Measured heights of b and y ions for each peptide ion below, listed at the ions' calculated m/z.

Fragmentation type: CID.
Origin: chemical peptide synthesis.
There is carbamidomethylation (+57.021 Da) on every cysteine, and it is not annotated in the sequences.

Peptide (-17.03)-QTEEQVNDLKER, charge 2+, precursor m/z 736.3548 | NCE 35
213.0870/2% b2
304.1616/17% y2
342.1296/11% b3
387.7089/1% y6++
432.2565/25% y3
437.2431/1% y7++
471.1722/32% b4
501.2724/10% y8++
545.3406/62% y4
565.7936/21% y9++
584.7776/3% b10++
599.2308/27% b5
630.3149/9% y10++
660.3675/25% y5
680.8388/6% y11++
698.2991/39% b6
774.4105/100% y6
812.3421/1% b7
873.4789/61% y7
927.3690/14% b8
1001.5374/15% y8
1040.4531/3% b9
1130.5801/2% y9
1297.5907/11% b11

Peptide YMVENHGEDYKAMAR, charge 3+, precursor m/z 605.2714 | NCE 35
175.1190/1% y1
246.1561/1% y2
288.6679/3% y5++
295.1111/9% b2
370.1996/28% y6++
377.1966/4% y3
394.1795/3% b3
427.7131/6% y7++
448.2337/18% y4
492.2344/3% y8++
520.7451/7% y9++
523.2221/3% b4
538.2111/5% b9++
576.3286/8% y5
589.2746/11% y10++
646.2960/15% y11++
683.7902/2% b11++
710.8173/27% y12++
739.3920/3% y6
760.3516/100% y13++
774.3239/3% b6
784.8290/1% b13++
820.3476/3% b14++
825.8718/11% y14++
831.3454/2% b7
854.4189/2% y7
960.3880/3% b8
983.4615/1% y8
1040.4829/2% y9
1075.4149/14% b9
1238.4783/2% b10

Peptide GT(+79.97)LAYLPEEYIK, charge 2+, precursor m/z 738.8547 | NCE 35
352.1268/1% b3
423.1639/10% b4
552.3028/2% y4
586.2272/4% b5
619.8370/3% y10++
681.3454/9% y5
699.3113/2% b6
710.3440/2% y11++
778.3981/100% y6
891.4822/56% y7
1054.4492/42% b9
1125.5826/12% y9
1238.6667/1% y10
1330.5967/2% b11

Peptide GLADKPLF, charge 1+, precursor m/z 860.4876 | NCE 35
242.1499/1% b3
279.1703/5% y2
357.1768/79% b4
376.2231/19% y3
485.2718/45% b5
504.3181/36% y4
582.3246/14% b6
619.3450/25% y5
690.3821/23% y6
695.4086/100% b7

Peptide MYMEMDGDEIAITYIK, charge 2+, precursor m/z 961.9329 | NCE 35
295.1111/6% b2
423.2602/16% y3
426.1516/13% b3
524.3079/99% y4
533.2950/2% y9++
555.1942/17% b4
619.3192/1% y11++
637.3920/33% y5
684.8394/7% y12++
686.2347/12% b5
708.4291/74% y6
749.3607/3% y13++
801.2616/26% b6
814.8809/51% y14++
821.5131/27% y7
858.2831/13% b7
896.4126/12% y15++
950.5557/23% y8
973.3100/8% b8
1065.5826/20% y9
1102.3525/20% b9
1122.6041/83% y10
1215.4366/43% b10
1237.6311/100% y11
1286.4738/34% b11
1368.6715/66% y12
1399.5579/79% b12
1497.7141/37% y13
1500.6055/16% b13
1628.7546/18% y14
1663.6688/7% b14
1776.7529/14% b15

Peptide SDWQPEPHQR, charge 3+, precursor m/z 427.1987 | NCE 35
175.1190/5% y1
203.0663/14% b2
269.1483/9% y4++
382.1959/93% y6++
389.1456/9% b3
446.2252/7% y7++
517.2042/10% b4
537.2892/5% y4
539.2649/100% y8++
596.7783/4% y9++
743.2995/1% b6
763.3846/10% y6

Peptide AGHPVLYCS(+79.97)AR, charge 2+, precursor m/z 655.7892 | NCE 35
246.1561/15% y2
266.1248/66% b3
363.1775/4% b4
368.6278/3% y5++
369.7003/3% b7++
413.1544/6% y3
425.1699/1% y6++
462.2459/16% b5
474.7041/13% y7++
523.2305/9% y8++
533.2148/3% b9++
568.7333/2% b10++
573.1851/10% y4
575.3300/33% b6
591.7599/48% y9++
620.2706/10% y10++
736.2484/22% y5
738.3933/14% b7
849.3325/15% y6
898.4240/6% b8
948.4009/40% y7
1045.4536/100% y8
1065.4224/4% b9
1136.4595/3% b10

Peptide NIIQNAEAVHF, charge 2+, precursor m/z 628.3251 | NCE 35
228.1343/15% b2
303.1452/51% y2
341.2183/18% b3
402.2136/12% y3
458.2196/3% y8++
469.2769/6% b4
473.2507/36% y4
514.7616/100% y9++
545.7856/27% b10++
571.3036/5% y10++
583.3198/12% b5
602.2933/31% y5
654.3569/8% b6
673.3304/23% y6
783.3995/10% b7
787.3734/58% y7
854.4366/4% b8
915.4319/65% y8
953.5051/39% b9
1028.5160/100% y9

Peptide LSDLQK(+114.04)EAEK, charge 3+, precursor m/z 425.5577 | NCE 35
147.1128/4% y1
174.0999/1% y3++
201.1234/12% b2
276.1554/5% y2
316.1503/12% b3
347.1925/14% y3
359.6901/23% y5++
400.2191/14% b6++
429.2344/2% b4
464.7404/3% b7++
476.2351/17% y4
480.2614/18% y7++
500.2589/6% b8++
537.7749/52% y8++
557.2930/9% b5
564.7802/6% b9++
581.2910/100% y9++
718.3730/7% y5
799.4308/1% b6
846.4316/2% y6
928.4734/2% b7

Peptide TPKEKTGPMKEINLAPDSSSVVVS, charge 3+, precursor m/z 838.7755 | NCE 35
727.8872/11% b13++
784.4293/15% b14++
819.9478/19% b15++
876.4309/7% y9
925.9877/7% b17++
947.4680/4% y10
1056.5358/15% b20++
1106.0699/70% b21++
1155.6041/100% b22++